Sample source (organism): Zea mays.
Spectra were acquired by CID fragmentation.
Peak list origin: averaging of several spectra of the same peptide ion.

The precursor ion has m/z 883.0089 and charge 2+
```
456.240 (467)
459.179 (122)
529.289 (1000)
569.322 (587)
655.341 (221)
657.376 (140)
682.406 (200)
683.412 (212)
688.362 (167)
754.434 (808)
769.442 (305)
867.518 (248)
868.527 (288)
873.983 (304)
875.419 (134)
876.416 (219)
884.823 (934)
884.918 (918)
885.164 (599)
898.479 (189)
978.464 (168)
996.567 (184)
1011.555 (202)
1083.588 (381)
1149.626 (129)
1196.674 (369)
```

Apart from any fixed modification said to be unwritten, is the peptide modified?
The answer is no.

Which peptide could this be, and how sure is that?
EVVQILSELPKPPSTK 99%

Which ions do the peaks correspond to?
b4: 456.24
y5: 529.29
b5: 569.32
y6: 657.38
b6: 682.41
y7: 754.43
b7: 769.44
y8: 867.52
prec-18(2+): 873.98
b8: 898.48
y9: 996.57
b9: 1011.56
y10: 1083.59
y11: 1196.67